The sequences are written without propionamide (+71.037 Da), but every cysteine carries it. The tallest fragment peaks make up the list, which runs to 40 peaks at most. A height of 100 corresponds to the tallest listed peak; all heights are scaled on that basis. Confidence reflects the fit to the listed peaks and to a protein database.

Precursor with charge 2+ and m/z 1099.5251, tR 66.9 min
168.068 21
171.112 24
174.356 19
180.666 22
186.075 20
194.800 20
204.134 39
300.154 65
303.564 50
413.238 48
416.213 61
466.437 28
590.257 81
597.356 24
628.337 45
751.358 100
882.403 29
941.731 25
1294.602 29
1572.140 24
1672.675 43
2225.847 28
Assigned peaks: y2+ +GK at 204.134, y7+ at 751.358, y8+ +M at 882.403, b2+ +AV at 171.112, b3+ +E at 300.154, b4+ +I at 413.238, b6+ +LA at 597.356
Ranked matches:
1. AVEILAQEM[Oxidation]VTDMPSSFEGK | 90%
Mods: oxidation on M9 | Mass error: +3.4 ppm | Explained intensity: 39% | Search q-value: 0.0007 | From protein: Sterol carrier protein 2 (SCP2, P07857) | Position in protein: 250-269 | Protein's organism: Bos taurus | Neutral mass: 2197.036 Da | Order not shown by the fragments: A1-V2, L5-A6, Q7-D12, P14-E18, G19-K20

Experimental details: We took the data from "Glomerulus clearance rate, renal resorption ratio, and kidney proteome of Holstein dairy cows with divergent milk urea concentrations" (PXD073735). Sample source (organism): Bos taurus. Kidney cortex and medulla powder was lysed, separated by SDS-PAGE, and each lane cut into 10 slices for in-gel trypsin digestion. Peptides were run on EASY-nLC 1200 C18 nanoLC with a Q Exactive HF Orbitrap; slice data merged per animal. Experimental condition: strain: German Holstein; material: kidney cortex and medulla; medium: total mixed ration, 15% crude protein. The peptides result from digestion with trypsin. Acquisition instrument: Q Exactive HF.